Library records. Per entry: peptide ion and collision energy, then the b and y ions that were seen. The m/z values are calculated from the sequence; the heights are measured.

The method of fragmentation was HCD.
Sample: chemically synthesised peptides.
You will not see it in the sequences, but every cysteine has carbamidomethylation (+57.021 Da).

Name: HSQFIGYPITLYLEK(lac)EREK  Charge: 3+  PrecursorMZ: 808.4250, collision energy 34
147.1128 / 12 y1
225.0982 / 30 b2
276.1554 / 3 y2
307.1583 / 3 b5(2+)
335.6690 / 5 b6(2+)
353.1568 / 8 b3
381.2112 / 5 y5(2+)
417.2007 / 11 b7(2+)
432.2565 / 13 y3
445.7325 / 3 y6(2+)
465.7271 / 11 b8(2+)
500.2252 / 15 b4
502.2746 / 7 y7(2+)
522.2691 / 4 b9(2+)
561.2991 / 12 y4
572.7929 / 7 b10(2+)
583.8062 / 12 y8(2+)
613.3093 / 17 b5
640.3483 / 5 y9(2+)
670.3307 / 46 b6
690.8721 / 8 y10(2+)
761.4152 / 26 y5
795.9405 / 16 y12(2+)
833.3940 / 100 b7
877.4722 / 2 y13(2+)
890.4578 / 51 y6
905.9829 / 3 y14(2+)
930.4468 / 3 b8
962.5250 / 3 y15(2+)
1003.5419 / 68 y7
1043.5309 / 13 b9
1143.6045 / 3 y18(2+)
1144.5786 / 10 b10
1166.6052 / 66 y8
1257.6626 / 9 b11
1279.6892 / 32 y9
1380.7369 / 44 y10
1493.8210 / 7 y11
1590.8738 / 26 y12
1810.9585 / 5 y14

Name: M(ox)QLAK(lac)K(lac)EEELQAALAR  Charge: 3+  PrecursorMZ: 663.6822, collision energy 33
175.1190 / 100 y1
246.1561 / 12 y2
276.1013 / 27 b2
359.2401 / 14 y3
389.1853 / 34 b3
430.2773 / 33 y4
430.7310 / 9 b6(2+)
460.2224 / 23 b4
501.3144 / 63 y5
629.3729 / 87 y6
660.3385 / 41 b5
742.4570 / 51 y7
860.4546 / 13 b6
871.4996 / 27 y8
1000.5422 / 32 y9
1129.5848 / 20 y10

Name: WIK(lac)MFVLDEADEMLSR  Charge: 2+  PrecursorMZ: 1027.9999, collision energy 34
175.1190 / 100 y1
300.1707 / 4 b2
500.2867 / 8 b3
635.3181 / 6 y5
639.3057 / 3 y11(2+)
950.4247 / 4 y8
1065.4517 / 6 y9
1178.5358 / 7 y10
1277.6042 / 5 y11
1424.6726 / 4 y12
1555.7131 / 4 y13

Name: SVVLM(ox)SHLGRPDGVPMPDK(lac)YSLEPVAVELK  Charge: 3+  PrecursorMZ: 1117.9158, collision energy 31
147.1128 / 51 y1
187.1077 / 63 b2
260.1969 / 75 y2
286.1761 / 74 b3
378.2367 / 3 y7(2+)
389.2395 / 40 y3
399.2602 / 25 b4
488.3079 / 33 y4
546.2956 / 10 b5
548.8002 / 6 b10(2+)
559.3450 / 33 y5
633.3276 / 10 b6
654.8401 / 30 b12(2+)
658.4134 / 4 y6
683.3508 / 19 b13(2+)
732.8850 / 35 b14(2+)
755.4662 / 69 y7
770.3865 / 12 b7
781.4114 / 13 b15(2+)
781.9193 / 6 y13(2+)
830.4456 / 83 y14(2+)
846.9316 / 76 b16(2+)
883.4706 / 8 b8
884.5088 / 29 y8
895.4580 / 7 b17(2+)
895.9659 / 7 y15(2+)
940.4921 / 5 b9
944.4922 / 59 y16(2+)
952.9715 / 65 b18(2+)
997.5928 / 21 y9
1022.5372 / 3 y18(2+)
1053.0295 / 23 b19(2+)
1084.6249 / 48 y10
1096.5931 / 100 b10
1128.5770 / 7 y20(2+)
1134.5612 / 16 b20(2+)
1178.0773 / 2 b21(2+)
1193.6460 / 1 b11
1206.6276 / 9 y21(2+)
1234.6193 / 14 b22(2+)
1235.1383 / 40 y22(2+)
1247.6882 / 37 y11
1291.6804 / 13 y23(2+)
1299.1405 / 49 b23(2+)
1308.6729 / 15 b12
1347.6669 / 3 b24(2+)
1360.2098 / 9 y24(2+)
1365.6943 / 7 b13
1397.2012 / 5 b25(2+)
1403.7258 / 22 y25(2+)
1432.7197 / 10 b26(2+)
1447.8043 / 24 y12
1464.7628 / 24 b14
1477.2435 / 18 y26(2+)
1533.7855 / 13 y27(2+)
1546.7751 / 18 b28(2+)
1561.8156 / 3 b15
1562.8312 / 2 y13
1583.3198 / 3 y28(2+)
1603.3173 / 4 b29(2+)
1659.8840 / 52 y14
1692.8560 / 1 b16
1790.9244 / 2 y15
1887.9772 / 9 y16
1904.9357 / 3 b18

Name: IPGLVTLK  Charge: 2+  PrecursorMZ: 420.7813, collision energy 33
147.1128 / 41 y1
211.1441 / 5 b2
260.1969 / 11 y2
268.1656 / 30 b3
361.2445 / 22 y3
364.2393 / 100 y7(2+)
460.3130 / 15 y4
573.3970 / 11 y5
581.3657 / 7 b6
630.4185 / 73 y6
727.4713 / 45 y7

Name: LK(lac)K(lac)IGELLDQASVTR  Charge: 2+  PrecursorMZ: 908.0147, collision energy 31
175.1190 / 11 y1
276.1666 / 9 y2
314.2074 / 77 b2
375.2350 / 6 y3
445.2405 / 1 y8(2+)
462.2671 / 10 y4
514.3235 / 100 b3
520.3235 / 1 b8(2+)
533.3042 / 6 y5
594.8146 / 1 y11(2+)
627.4076 / 7 b4
651.3566 / 1 y12(2+)
661.3628 / 22 y6
684.4291 / 5 b5
751.4147 / 4 y13(2+)
770.4351 / 1 b13(2+)
776.3897 / 21 y7
813.4716 / 4 b6
851.4727 / 2 y14(2+)
889.4738 / 25 y8
926.5557 / 2 b7
1002.5579 / 19 y9
1039.6398 / 1 b8
1131.6005 / 19 y10
1154.6667 / 1 b9
1188.6219 / 94 y11
1301.7059 / 60 y12
1501.8220 / 43 y13

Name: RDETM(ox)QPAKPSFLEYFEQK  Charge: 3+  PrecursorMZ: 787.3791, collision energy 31
147.1128 / 100 y1
272.1353 / 12 b2
275.1714 / 20 y2
325.1341 / 26 b5(2+)
389.1634 / 32 b6(2+)
404.2140 / 26 y3
422.1978 / 2 y6(2+)
502.2256 / 27 b4
551.2824 / 26 y4
552.2740 / 16 y8(2+)
585.7822 / 2 b10(2+)
644.3164 / 27 y10(2+)
649.2610 / 36 b5
702.8325 / 1 b12(2+)
708.3639 / 24 y11(2+)
714.3457 / 66 y5
743.8824 / 46 y12(2+)
777.3196 / 91 b6
792.4089 / 23 y13(2+)
823.8958 / 54 b14(2+)
843.3883 / 16 y6
874.3723 / 6 b7
905.4274 / 17 b15(2+)
945.4095 / 83 b8
956.4724 / 26 y7
1043.4829 / 14 b17(2+)
1045.0010 / 11 y17(2+)
1073.5044 / 41 b9
1257.5892 / 1 b11
1287.6256 / 73 y10
1404.6576 / 2 b12

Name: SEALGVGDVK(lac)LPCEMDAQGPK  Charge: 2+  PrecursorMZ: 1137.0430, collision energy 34
147.1128 / 8 y1
217.0819 / 63 b2
244.1656 / 12 y2
288.1190 / 100 b3
301.1870 / 33 y3
401.2031 / 7 b4
429.2456 / 27 y4
458.2245 / 22 b5
500.2827 / 78 y5
557.2930 / 16 b6
615.3097 / 34 y6
729.3414 / 12 b8
746.3502 / 23 y7
828.4098 / 13 b9
875.3928 / 15 y8
1028.5259 / 5 b10
1716.7931 / 6 y15
1773.8033 / 38 b16

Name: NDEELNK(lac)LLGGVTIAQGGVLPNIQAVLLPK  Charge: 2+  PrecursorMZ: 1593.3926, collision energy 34
147.1128 / 25 y1
230.0771 / 18 b2
244.1656 / 100 y2
357.2496 / 28 y3
359.1198 / 41 b3
470.3337 / 28 y4
488.1623 / 50 b4
569.4021 / 19 y5
601.2464 / 22 b5
715.2893 / 17 b6
915.4054 / 85 b7
1028.4895 / 23 b8
1092.6776 / 60 y10
1141.5735 / 14 b9
1205.7616 / 25 y11
1617.9686 / 18 y16

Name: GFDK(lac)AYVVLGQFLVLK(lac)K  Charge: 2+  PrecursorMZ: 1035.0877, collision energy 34
147.1128 / 25 y1
205.0972 / 23 b2
320.1241 / 24 b3
347.2289 / 100 y2
460.3130 / 73 y3
520.2402 / 26 b4
559.3813 / 47 y4
591.2773 / 50 b5
672.4655 / 19 y5
754.3406 / 12 b6
819.5339 / 18 y6
853.4091 / 18 b7
947.5924 / 9 y7
952.4775 / 17 b8
1004.6139 / 89 y8
1117.6980 / 52 y9
1216.7664 / 49 y10
1315.8348 / 33 y11
1478.8981 / 34 y12
1549.9352 / 14 y13

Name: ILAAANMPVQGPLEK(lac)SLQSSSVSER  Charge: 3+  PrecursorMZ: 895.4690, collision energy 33
175.1190 / 26 y1
227.1754 / 14 b2
298.2125 / 7 b3
391.1936 / 11 y3
664.3260 / 9 y6
751.3581 / 15 y7
761.3914 / 5 y13(2+)
879.4166 / 13 y8
992.5007 / 9 y9
1079.5327 / 25 y10
1279.6488 / 8 y11
1405.7509 / 100 b14
1521.7755 / 7 y13

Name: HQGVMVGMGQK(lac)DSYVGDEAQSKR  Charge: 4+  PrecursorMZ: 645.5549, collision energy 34
175.1190 / 64 y1
266.1248 / 14 b2
355.1761 / 7 b7(2+)
359.6957 / 9 y6(2+)
390.2459 / 14 y3
422.2146 / 31 b4
445.7200 / 19 y8(2+)
495.2542 / 16 y9(2+)
518.3045 / 13 y4
518.9180 / 6 y13(3+)
553.2551 / 64 b5
576.7858 / 10 y10(2+)
589.3416 / 18 y5
620.3018 / 23 y11(2+)
624.2915 / 16 y16(3+)
652.3235 / 24 b6
677.8153 / 32 y12(2+)
709.3450 / 88 b7
718.3842 / 27 y6
777.8734 / 31 y13(2+)
833.4112 / 29 y7
840.3855 / 16 b8
870.4134 / 47 y15(2+)
890.4326 / 100 y8
897.4070 / 10 b9
989.5010 / 48 y9
1025.4656 / 9 b10
1152.5643 / 17 y10
1239.5964 / 23 y11
1354.6233 / 16 y12